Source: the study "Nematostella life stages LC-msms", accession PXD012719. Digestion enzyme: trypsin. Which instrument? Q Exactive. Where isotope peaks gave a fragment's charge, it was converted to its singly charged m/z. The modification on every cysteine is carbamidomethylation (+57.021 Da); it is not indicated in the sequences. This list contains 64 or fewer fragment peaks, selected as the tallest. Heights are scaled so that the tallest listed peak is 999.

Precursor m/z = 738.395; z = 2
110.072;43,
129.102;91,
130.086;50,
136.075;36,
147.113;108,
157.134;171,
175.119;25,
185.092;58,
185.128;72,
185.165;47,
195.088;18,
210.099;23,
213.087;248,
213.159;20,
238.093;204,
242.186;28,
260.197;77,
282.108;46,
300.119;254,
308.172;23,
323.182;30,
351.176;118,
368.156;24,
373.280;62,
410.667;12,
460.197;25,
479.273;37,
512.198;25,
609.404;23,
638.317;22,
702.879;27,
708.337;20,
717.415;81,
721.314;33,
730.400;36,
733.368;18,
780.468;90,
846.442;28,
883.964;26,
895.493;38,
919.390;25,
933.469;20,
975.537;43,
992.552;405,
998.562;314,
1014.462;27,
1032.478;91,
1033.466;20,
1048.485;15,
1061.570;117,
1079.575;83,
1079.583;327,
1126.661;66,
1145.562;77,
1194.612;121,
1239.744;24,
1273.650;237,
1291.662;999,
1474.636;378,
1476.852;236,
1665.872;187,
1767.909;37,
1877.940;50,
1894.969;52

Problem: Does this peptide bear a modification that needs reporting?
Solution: No, there is none to report.

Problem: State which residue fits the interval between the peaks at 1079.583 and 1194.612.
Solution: It works out to 115.029, which fits aspartate (D) (residue mass 115.027).

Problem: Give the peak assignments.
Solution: 110.07 (imm. H), 129.10 (y1-H2O), 130.09 (y1-NH3), 147.11 (y1), 157.13 (a2), 185.09 (internal-SP), 185.13 (b2), 185.17 (internal-VL-CO), 213.09 (internal-PD), 213.16 (internal-VL), 242.19 (y2-H2O), 260.20 (y2), 282.11 (internal-PDS-H2O), 300.12 (internal-PDS), 351.18 (internal-NHV), 373.28 (y3), 512.20 (internal-PDSPD), 609.40 (y5), 702.88 (y13^2+), 780.47 (y7), 895.49 (y8), 992.55 (y9), 1061.57 (y10-H2O), 1079.58 (y10), 1194.61 (y11), 1273.65 (y12-H2O), 1291.66 (y12)

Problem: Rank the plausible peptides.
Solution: ALPDSPDGNHVLLK
Confidence in the match: 99%

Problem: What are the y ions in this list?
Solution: y1, y2, y3, y5, y7, y8, y9, y10, y11, y12 and y13.